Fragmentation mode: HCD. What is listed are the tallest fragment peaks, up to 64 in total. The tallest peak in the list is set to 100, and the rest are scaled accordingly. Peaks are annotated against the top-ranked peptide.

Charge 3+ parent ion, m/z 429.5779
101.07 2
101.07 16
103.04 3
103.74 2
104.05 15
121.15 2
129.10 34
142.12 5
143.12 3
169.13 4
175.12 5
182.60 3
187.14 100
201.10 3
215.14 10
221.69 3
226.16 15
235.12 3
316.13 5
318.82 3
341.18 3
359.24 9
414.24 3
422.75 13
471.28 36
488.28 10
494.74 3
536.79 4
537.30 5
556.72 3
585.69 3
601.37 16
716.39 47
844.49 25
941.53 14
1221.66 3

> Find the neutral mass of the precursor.
1285.712 Da, found by subtracting 1.00728 from the m/z and multiplying the difference by 3.

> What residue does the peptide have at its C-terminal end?
Arginine, i.e. R.

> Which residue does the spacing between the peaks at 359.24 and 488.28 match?
For a gap of 129.04, the match is glutamine (Q) with deamidation, with residue mass 129.04.

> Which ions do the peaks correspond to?
y1 +R	175.12
y3 +LA	359.24
y4 +Q(deam)	488.28
y5 +I	601.37
y6 +D	716.39
y7 +K	844.49
y7^2	422.75
y8^2 +P	471.28
y9^2 +M	536.79
b2 +TI	215.14
y7-17^2	414.24
a2	187.14
int PK	226.16
int PKD	341.18
Imm-M	104.05
y9^2 isotope	537.30

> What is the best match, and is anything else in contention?
TIMPKDIQ(deam)LAR
Conf.: 0.99

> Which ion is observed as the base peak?
The ion observed at m/z 187.14 is a2. It represents the first 2 residues (TI), charge 1+, minus CO.